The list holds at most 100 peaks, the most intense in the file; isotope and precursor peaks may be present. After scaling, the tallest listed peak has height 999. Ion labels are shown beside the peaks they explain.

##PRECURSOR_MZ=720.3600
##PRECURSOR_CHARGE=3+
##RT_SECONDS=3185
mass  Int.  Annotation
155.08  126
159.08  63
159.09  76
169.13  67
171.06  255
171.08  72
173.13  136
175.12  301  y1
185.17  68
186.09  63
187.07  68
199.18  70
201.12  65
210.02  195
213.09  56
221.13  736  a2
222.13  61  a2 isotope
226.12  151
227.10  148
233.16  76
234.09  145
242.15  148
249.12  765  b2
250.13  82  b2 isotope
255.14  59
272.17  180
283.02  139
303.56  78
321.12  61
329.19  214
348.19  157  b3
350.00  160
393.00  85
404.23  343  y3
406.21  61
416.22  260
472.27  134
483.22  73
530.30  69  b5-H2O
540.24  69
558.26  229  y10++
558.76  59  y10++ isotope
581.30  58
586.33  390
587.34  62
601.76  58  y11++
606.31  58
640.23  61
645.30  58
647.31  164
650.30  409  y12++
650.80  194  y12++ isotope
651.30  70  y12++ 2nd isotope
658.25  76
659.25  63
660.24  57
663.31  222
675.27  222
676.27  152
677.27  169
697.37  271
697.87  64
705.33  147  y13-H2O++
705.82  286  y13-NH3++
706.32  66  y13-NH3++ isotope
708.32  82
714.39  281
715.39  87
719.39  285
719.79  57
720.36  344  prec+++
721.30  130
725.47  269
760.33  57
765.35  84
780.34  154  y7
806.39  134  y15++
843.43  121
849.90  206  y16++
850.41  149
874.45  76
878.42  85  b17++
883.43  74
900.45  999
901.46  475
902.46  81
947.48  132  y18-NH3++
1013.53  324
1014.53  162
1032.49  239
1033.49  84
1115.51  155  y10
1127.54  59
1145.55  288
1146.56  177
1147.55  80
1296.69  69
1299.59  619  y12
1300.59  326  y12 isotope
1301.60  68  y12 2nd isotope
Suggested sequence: TFVLSALQPSPTHSSSN(+0.98)TQR (good, 95%)
Modified residues: deamidation on N17
Formula: C92H147N27O33
Mass error: -3.4 ppm
Intensity explained: 37%
Cleavages seen: 10 of 19
Taxon: Homo sapiens

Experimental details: Organism(s): Homo sapiens. Conditions of this sample: material: aortic valve leaflet; extract: 4 M guanidine hydrochloride extract (core matrisome), deglycosylated. The proteins had been digested by trypsin. Note that the data were acquired on Q Exactive HF with HCD fragmentation.